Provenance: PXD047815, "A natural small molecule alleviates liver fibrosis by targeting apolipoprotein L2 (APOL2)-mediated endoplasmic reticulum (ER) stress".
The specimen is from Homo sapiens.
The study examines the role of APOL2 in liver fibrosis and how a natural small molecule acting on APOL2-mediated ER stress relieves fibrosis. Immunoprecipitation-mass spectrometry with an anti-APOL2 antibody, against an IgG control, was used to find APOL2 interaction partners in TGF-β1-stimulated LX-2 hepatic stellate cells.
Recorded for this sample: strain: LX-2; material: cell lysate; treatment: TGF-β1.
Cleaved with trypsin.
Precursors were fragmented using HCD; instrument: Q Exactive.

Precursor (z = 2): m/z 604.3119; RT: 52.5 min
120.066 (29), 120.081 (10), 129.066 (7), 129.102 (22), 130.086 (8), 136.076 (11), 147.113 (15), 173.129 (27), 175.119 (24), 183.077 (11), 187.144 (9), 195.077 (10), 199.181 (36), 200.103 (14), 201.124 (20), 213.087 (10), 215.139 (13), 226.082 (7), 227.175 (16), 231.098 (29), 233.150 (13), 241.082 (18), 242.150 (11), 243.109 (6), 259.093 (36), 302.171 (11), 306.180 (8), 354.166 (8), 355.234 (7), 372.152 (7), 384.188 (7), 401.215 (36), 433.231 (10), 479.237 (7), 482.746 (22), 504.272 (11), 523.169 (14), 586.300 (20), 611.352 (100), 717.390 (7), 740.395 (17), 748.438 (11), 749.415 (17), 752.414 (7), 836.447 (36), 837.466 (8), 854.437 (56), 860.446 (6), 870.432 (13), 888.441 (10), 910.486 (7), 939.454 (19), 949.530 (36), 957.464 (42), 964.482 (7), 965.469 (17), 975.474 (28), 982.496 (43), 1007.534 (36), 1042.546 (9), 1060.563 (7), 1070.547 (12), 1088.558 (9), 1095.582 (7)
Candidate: EELSSRSVSLT, very strong, 99%
Bond coverage: 6 of 10
Labelled peaks:
120.066 29 y1
120.081 10 none
129.066 7 none
129.102 22 none
130.086 8 none
136.076 11 none
147.113 15 none
173.129 27 none
175.119 24 none
183.077 11 none
187.144 9 none
195.077 10 none
199.181 36 none
200.103 14 none
201.124 20 none
213.087 10 none
215.139 13 y2-H2O
226.082 7 none
227.175 16 none
231.098 29 a2
233.150 13 y2
241.082 18 b2-H2O
242.150 11 none
243.109 6 none
259.093 36 b2
302.171 11 y3-H2O
306.180 8 none
354.166 8 b3-H2O
355.234 7 none
372.152 7 none
384.188 7 none
401.215 36 none
433.231 10 none
479.237 7 b9-H2O 2+
482.746 22 none
504.272 11 none
523.169 14 none
586.300 20 none
611.352 100 none
717.390 7 none
740.395 17 none
748.438 11 none
749.415 17 y7
752.414 7 none
836.447 36 y8
837.466 8 none
854.437 56 none
860.446 6 a8
870.432 13 b8-H2O
888.441 10 b8
910.486 7 none
939.454 19 none
949.530 36 y9
957.464 42 b9-H2O
964.482 7 none
965.469 17 none
975.474 28 b9
982.496 43 none
1007.534 36 none
1042.546 9 none
1060.563 7 y10-H2O
1070.547 12 b10-H2O
1088.558 9 b10
1095.582 7 none